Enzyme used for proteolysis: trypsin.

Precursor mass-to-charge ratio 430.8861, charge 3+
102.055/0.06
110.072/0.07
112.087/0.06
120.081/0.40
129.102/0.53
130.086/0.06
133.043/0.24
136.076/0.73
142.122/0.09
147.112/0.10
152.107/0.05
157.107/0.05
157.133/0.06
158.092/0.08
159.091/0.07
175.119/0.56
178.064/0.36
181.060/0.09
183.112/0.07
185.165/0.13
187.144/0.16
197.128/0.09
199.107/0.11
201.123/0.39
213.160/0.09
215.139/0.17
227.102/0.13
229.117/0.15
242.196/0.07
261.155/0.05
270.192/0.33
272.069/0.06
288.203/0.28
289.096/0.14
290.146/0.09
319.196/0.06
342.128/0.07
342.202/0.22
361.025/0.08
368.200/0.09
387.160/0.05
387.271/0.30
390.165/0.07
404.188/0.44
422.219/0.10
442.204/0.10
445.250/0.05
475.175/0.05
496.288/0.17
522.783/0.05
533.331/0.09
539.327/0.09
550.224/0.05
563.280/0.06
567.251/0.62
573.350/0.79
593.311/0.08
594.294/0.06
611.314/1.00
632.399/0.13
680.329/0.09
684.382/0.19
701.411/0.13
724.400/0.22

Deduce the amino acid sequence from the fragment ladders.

The precursor ion (m/z 430.8861, charge 3+) has a neutral mass of 1289.636 Da.

With water plus a proton (19.018) as the starting point, the y ladder from the C-terminus reads:
y1 175.119: +156.101 = R
y2 290.146: +115.027 = D
y3 404.188: +114.042 = N
y4 567.251: +163.063 = Y
y5 680.329: +113.078 = L/I
Gap from the last y ion to MH+: 610.31 = unidentified residues

b ions read from the N-terminal end; the starting point is a proton (1.007):
b2 270.192: +269.185 = maybe L/I + R; order not shown
b4 496.288: +226.096 = maybe E + P; order not shown
b5 611.314: +115.026 = D
b6 724.400: +113.086 = L/I

That gives <gap 269.185><gap 226.096>DLYNDR; these steps do not settle the rest. Any L could be I.

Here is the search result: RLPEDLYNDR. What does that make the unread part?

The gap of 269.185 is RL, calculated 269.185.
The gap of 226.096 is PE, calculated 226.095.
Peptide mass: 1289.636 Da (calculated).

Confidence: confident
Marked peaks: imm. E = 102.055, imm. R-NH3 = 112.087, imm. Y = 136.076, y1-H2O = 157.107, y1-NH3 = 158.092, y1 = 175.119, a2 = 242.196, b2 = 270.192, y2 = 290.146, internal PED = 342.128, y3-NH3 = 387.160, y3 = 404.188, b4 = 496.288, y4-NH3 = 550.224, y4 = 567.251, b5 = 611.314, y5 = 680.329, b6 = 724.400